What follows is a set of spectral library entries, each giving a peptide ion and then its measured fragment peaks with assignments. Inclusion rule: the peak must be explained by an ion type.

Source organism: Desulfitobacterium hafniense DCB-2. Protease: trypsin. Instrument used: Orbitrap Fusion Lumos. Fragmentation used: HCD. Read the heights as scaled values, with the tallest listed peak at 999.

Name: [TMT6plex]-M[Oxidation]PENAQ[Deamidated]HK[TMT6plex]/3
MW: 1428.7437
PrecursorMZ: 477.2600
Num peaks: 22
102.06 111 imm. E
110.07 547 imm. H
227.10 52 int(PE)
230.17 651 whole tag
257.17 499 y2^2+
267.11 51 int(Q[Deamidated]H)
376.28 999 y1
377.21 356 b1
455.93 99 p-CH4SO^3+
456.26 140 p-CH4SO^3+ isotope
513.34 759 y2
527.28 93 y7^2+
539.31 237 b3-CH4SO
603.30 73 b3
624.37 121 y3-H2O
642.38 104 y3
653.35 275 b4-CH4SO
696.39 92 y4-NH3
713.42 45 y4
717.35 97 b4
724.39 176 b5-CH4SO
853.43 211 b6-CH4SO
Chance of being right: 0.99

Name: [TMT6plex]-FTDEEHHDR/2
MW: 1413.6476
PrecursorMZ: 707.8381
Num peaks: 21
110.07 721 imm. H
175.12 999 y1
230.17 653 whole tag
253.10 309 int(HD)
275.13 144 int(HH)
290.15 141 y2
349.25 225 a1
377.24 237 b1
410.18 273 y3-NH3
427.21 272 y3
564.27 327 y4
593.32 715 b3
620.78 207 b8^2+
693.31 188 y5
722.36 350 b4
822.35 574 y6
851.41 939 b5
960.47 289 a6
988.47 509 b6
1038.43 260 y8
1240.54 257 b8
Chance of being right: 0.99

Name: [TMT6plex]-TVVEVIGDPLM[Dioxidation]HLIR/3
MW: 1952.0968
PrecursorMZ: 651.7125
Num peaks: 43
102.06 39 imm. E
110.07 65 imm. H
158.09 17 y1-NH3
175.12 111 y1
183.15 81 int(PL-CO)
211.15 79 int(PL)
230.17 80 whole tag
251.15 25 int(HL)
286.14 34 int(IGD)
288.20 38 y2
301.10 40 int(M[Dioxidation]H)
331.22 115 b1
351.19 24 y5^2+
374.18 69 int(PLM[Dioxidation])
401.29 45 y3
402.29 65 a2
412.28 24 b2-H2O
414.18 40 int(LM[Dioxidation]H)
430.29 258 b2
456.26 129 y7^2+
501.36 31 a3
511.24 27 int(PLM[Dioxidation]H)
521.32 29 y4-NH3
527.27 32 int(LM[Dioxidation]HL)
529.36 293 b3
538.35 121 y4
624.32 83 int(PLM[Dioxidation]HL)
630.41 89 a4
658.40 999 b4
701.38 195 y5
729.48 92 a5
737.41 46 int(PLM[Dioxidation]HLI)
739.45 19 b5-H2O
757.47 378 b5
814.47 152 y6
870.56 41 b6
894.49 65 y7-NH3
911.52 727 y7
927.58 17 b7
1026.55 45 y8
1042.61 104 b8
1083.57 213 y9
1196.65 41 y10
Chance of being right: 0.90

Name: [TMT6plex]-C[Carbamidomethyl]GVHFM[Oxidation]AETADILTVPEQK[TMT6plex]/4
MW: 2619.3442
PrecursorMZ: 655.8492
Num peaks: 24
110.07 68 imm. H
197.13 70 int(VP)
199.11 189 int(PE-CO)
227.10 179 int(PE)
230.17 271 whole tag
342.18 114 b4^2+
365.72 249 y4^2+
373.17 67 int(AETA)
376.28 296 y1
415.72 92 b5^2+
489.23 340 b6^2+
504.34 420 y2
524.75 199 b7^2+
546.30 250 b3
589.28 287 b8^2+
630.79 115 b9-H2O^2+
633.38 216 y3
666.32 106 b10-H2O^2+
666.82 133 b10-H2O^2+ isotope
675.32 100 b10^2+
683.35 249 b4
730.44 999 y4
732.83 966 b11^2+
830.43 117 b5
Chance of being right: 0.99